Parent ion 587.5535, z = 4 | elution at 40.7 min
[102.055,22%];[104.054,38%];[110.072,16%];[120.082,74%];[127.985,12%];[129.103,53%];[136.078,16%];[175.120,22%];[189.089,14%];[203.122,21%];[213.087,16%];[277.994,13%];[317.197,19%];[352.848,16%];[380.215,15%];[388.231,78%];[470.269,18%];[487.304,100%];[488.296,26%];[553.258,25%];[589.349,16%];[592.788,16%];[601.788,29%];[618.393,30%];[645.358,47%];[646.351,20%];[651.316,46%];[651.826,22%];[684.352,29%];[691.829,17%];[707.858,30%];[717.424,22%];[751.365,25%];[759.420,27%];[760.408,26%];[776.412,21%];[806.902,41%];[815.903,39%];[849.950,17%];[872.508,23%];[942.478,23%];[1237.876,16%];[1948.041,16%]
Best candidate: MVNIAMHGHNPVLSEMVVAAAR [90%]
Modified residues: none
Calculated mass: 2346.1759 Da
Precursor error: +3.8 ppm
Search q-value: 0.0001
Species: Acididesulfobacillus acetoxydans
Precursor neutral mass: 2346.185 Da
Marked peaks:
175.120: y1+
317.197: y3+
388.231: y4+
487.304: y5+
717.424: y7+
553.258: b10++
601.788: b11++
651.316: b12++
707.858: b13++
751.365: b14++
815.903: b15++
470.269: y5-NH3+
592.788: b11-H2O++
806.902: b15-H2O++
203.122: a2+
102.055: imm. E
104.054: imm. M
110.072: imm. H

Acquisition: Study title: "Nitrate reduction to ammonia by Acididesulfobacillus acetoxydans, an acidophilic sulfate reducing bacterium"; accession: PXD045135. The sample was prepared from Acididesulfobacillus acetoxydans. Experimental condition: strain: DSM 29876; material: cells; medium: anoxic basal medium with glycerol and yeast extract; time: mid-exponential phase; treatment: sulfate as electron acceptor (20 mM sulfate). Proteolytic enzyme: trypsin. Spectra were recorded on Orbitrap Exploris 480 using HCD fragmentation.